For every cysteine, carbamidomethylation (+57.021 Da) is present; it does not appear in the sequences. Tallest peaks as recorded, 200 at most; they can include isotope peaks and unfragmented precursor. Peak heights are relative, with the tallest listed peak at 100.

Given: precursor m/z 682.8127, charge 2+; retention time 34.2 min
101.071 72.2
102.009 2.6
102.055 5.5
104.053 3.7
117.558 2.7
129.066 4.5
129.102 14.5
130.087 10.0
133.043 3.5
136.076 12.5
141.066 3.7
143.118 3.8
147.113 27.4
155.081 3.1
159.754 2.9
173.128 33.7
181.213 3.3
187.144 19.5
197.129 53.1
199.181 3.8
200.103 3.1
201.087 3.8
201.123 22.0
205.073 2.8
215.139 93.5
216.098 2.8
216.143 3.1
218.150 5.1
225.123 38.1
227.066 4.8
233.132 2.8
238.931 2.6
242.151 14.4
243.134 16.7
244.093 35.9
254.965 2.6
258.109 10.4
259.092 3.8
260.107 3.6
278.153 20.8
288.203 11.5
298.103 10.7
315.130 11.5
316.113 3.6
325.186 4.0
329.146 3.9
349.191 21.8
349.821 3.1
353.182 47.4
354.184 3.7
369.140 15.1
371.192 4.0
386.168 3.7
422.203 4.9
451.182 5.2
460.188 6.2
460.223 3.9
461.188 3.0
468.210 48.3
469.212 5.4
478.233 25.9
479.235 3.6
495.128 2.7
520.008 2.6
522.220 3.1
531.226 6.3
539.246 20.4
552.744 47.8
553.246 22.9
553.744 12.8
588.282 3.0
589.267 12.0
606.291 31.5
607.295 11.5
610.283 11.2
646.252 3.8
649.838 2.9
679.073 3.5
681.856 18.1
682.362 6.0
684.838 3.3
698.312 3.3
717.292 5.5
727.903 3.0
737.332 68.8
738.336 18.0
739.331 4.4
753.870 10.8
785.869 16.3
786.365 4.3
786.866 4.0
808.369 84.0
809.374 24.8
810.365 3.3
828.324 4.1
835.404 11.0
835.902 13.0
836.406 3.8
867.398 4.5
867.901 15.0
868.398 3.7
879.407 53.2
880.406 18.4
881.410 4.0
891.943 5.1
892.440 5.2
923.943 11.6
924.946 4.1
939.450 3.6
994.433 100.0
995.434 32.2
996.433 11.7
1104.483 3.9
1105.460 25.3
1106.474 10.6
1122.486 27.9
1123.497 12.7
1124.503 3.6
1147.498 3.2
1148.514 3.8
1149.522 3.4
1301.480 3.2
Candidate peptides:
1. ELQDAAMQEAMK (confidence 0.99)
PTMs: none; Monoisotopic mass: 1363.6112 Da; Precursor error: -0.2 ppm; Share of listed intensity explained: 72%; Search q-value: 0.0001; Protein match: Sll1241 protein (sll1241, P73999); Measured neutral mass: 1363.611 Da
Fragment assignments: 994.433 (y9+), 215.139 (a2+), 808.369 (y7+), 101.071 (immonium Q), 737.332 (y6+), 879.407 (y8+), 468.210 (b4-H2O+), 552.744 (y10-H2O++), 353.182 (b3-H2O+), 225.123 (b2-H2O+), 244.093 (QD internal), 995.434 (y9+ isotope), 606.291 (y5+), 1122.486 (y10+), 147.113 (y1+), 478.233 (y4+), 1105.460 (y10-NH3+), 809.374 (y7+ isotope), 553.246 (y10-H2O++ isotope), 349.191 (y3+), 278.153 (y2+), 539.246 (b5-H2O+), 880.406 (y8+ isotope), 738.336 (y6+ isotope), 243.134 (b2+), 129.102 (y1-H2O+), 242.151 (LQ internal), 553.744 (y10-H2O++ 2nd isotope), 1123.497 (y10+ isotope), 589.267 (y5-NH3+), 996.433 (y9+ 2nd isotope), 607.295 (y5+ isotope), 315.130 (QDA internal), 610.283 (b6-H2O+), 258.109 (QE internal), 130.087 (y1-NH3+), 460.188 (AMQE internal), 102.055 (a1+), 469.212 (b4-H2O+ isotope), 881.410 (y8+ 2nd isotope), 371.192 (b3+), 460.223 (y4-H2O+), 1104.483 (y10-H2O+), 329.146 (QEA internal), 201.087 (EA internal), 386.168 (QDAA internal), 354.184 (b3-H2O+ isotope), 104.053 (immonium M), 479.235 (y4+ isotope), 260.107 (MQ internal), 1124.503 (y10+ 2nd isotope), 216.143 (a2+ isotope), 461.188 (AMQE internal isotope), 588.282 (y5-H2O+), 216.098 (QD-CO internal)

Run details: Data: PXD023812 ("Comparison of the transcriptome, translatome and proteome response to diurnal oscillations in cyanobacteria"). Sample from Synechocystis sp. PCC 6803 substr. GT-I. Experimental condition: strain: PCC 6803 substrain GT-I; material: cells; medium: BG-11; setting: turbidostat photobioreactor, artificial day-night light regime, 7% CO2. The proteins underwent trypsin digestion. MS/MS on Q Exactive HF, fragmentation by HCD.